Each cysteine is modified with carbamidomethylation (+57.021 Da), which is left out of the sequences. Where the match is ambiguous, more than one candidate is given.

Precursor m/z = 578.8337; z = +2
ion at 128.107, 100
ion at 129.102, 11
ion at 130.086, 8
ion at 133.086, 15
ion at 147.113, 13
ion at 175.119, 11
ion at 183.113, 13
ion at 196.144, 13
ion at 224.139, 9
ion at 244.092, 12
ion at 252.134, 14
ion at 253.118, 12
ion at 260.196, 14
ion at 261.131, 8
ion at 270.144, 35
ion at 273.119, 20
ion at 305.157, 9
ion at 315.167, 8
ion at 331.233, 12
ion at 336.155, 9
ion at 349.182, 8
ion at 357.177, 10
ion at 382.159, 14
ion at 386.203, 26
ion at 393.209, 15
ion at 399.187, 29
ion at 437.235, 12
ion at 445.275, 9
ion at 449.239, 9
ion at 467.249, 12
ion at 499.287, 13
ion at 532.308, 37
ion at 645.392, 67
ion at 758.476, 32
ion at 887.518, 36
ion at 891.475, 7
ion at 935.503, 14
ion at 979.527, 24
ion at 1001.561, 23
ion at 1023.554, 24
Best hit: (ac)-INEILSNALK, probability 0.99
PTMs: acetylation on the N-terminus | Molecular formula: C51H89N13O17 | Calculated mass: 1155.6499 Da | Intensity explained: 71% | Bond coverage: 9 of 9 | From protein: Heterogeneous nuclear ribonucleoprotein M (HNRNPM, P52272) | Order not fixed by the main ion series: none
Marked peaks: 128.107 a1, 645.392 y6, 532.308 y5, 887.518 y8, 270.144 b2, 758.476 y7, 399.187 b3, 386.203 internal-LSNA, 1001.561 y9, 273.119 internal-SNA, 260.196 y2, 252.134 b2-H2O, 382.159 b3-NH3, 147.113 y1, 253.118 b2-NH3, 331.233 y3, 244.092 internal-NE, 129.102 y1-H2O, 357.177 internal-NEI, 445.275 y4, 130.086 y1-NH3, 315.167 internal-LSN

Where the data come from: Sample: Homo sapiens. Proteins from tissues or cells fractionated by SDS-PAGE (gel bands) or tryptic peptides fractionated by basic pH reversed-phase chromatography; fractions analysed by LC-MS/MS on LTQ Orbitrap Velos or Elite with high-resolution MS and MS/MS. Sample conditions: clinical group: histologically normal; time: adult; material: testis; extract: SDS-PAGE gel protein fractionation; method: gel fractionation, LTQ Orbitrap Elite; fraction: 10. The proteins were cleaved with trypsin. Fragmentation = HCD.